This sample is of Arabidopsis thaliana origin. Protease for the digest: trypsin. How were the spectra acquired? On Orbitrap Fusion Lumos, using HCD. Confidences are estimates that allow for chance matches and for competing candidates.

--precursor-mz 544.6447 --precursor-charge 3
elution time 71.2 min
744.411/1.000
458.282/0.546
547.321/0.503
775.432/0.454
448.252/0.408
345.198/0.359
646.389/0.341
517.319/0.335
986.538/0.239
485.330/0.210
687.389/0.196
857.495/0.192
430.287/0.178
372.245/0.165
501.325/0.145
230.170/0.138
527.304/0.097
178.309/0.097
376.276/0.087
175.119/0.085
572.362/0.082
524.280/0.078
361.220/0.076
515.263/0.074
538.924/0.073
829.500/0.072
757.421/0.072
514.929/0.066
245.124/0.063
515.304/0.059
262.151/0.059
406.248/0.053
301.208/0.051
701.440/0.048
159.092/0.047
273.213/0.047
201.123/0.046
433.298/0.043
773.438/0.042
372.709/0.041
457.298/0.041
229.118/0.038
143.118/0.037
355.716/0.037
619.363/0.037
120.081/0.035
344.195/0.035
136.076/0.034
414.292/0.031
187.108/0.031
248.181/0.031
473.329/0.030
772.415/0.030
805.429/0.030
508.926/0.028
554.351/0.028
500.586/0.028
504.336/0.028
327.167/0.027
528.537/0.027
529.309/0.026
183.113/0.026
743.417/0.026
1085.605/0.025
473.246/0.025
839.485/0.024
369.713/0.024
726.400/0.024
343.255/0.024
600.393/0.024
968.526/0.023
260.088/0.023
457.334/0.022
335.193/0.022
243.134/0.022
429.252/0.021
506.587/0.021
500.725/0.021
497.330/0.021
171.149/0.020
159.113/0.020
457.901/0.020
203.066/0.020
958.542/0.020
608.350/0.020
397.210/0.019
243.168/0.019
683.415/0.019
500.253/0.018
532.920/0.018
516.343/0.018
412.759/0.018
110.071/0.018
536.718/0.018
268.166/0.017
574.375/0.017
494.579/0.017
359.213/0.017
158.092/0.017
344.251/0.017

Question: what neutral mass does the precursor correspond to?
Multiplying (m/z − 1.00728) by 3 gives a neutral mass of 1630.912 Da.

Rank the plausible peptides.
[TMT6plex]-AAISN[Deamidated]GIEVVSVSR
Certainty: 0.99
Alternative assignments: none

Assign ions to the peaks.
744.411 (b6), 547.321 (y5), 775.432 (y7), 448.252 (y4), 646.389 (y6), 986.538 (b8), 485.330 (b3), 687.389 (b5), 857.495 (b7), 372.245 (b2), 230.170 (intact tag), 175.119 (y1), 572.362 (b4), 361.220 (y3), 829.500 (a7), 757.421 (y7-H2O), 245.124 (y2-NH3), 262.151 (y2), 301.208 (b1), 273.213 (a1), 201.123 (internal-IS), 229.118 (internal-EV), 344.195 (y3-NH3), 187.108 (internal-VS), 554.351 (b4-H2O), 529.309 (y5-H2O), 183.113 (internal-IS-H2O), 1085.605 (b9), 839.485 (b7-H2O), 726.400 (b6-H2O), 968.526 (b8-H2O), 260.088 (internal-SN[Deamidated]G), 457.334 (a3), 243.134 (internal-IE), 159.113 (internal-VS-CO), 203.066 (internal-SN[Deamidated]), 958.542 (a8), 158.092 (y1-NH3), 344.251 (a2)

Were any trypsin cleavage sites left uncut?
No, none.

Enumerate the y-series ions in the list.
y1, y2, y3, y4, y5, y6 and y7.